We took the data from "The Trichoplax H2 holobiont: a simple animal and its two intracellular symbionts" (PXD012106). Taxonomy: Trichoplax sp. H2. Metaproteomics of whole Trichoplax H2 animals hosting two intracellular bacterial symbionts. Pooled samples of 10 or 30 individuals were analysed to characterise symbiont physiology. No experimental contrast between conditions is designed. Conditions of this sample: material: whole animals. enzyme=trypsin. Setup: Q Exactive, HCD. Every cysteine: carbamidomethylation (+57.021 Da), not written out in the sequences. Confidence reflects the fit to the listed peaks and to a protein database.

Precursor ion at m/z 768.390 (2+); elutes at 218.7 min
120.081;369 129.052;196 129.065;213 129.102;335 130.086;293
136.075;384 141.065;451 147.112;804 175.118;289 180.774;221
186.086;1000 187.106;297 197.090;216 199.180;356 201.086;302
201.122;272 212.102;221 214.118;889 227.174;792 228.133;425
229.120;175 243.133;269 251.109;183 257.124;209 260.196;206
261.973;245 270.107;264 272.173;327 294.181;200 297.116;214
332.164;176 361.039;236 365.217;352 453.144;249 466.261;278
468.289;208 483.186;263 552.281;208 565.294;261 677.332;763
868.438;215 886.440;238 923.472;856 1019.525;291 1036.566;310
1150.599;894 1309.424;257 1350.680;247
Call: GGAAENLENTITAFK 99%
Mods: none
Molecular formula: C66H106N18O24
Theoretical neutral mass: 1534.7627 Da
Explained intensity: 40%
Bonds covered: 9 of 14
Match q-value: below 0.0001
Protein: GP-PDE domain-containing protein (TRIADDRAFT_59178, B3S532)
Measured neutral mass: 1534.765 Da
Order not fixed by the main ion series: G1-A3, E8-I11
Peak identities: y1 at 147.11, y2 at 294.18, y3 at 365.22, y4 at 466.26, y8 at 923.47, y9 at 1036.57, y10 at 1150.60, y12 at 1350.68, b3 at 186.09, b4 at 257.12, y1-H2O at 129.10, y1-NH3 at 130.09, y9-NH3 at 1019.53, b6-NH3 at 483.19, imm. F at 120.08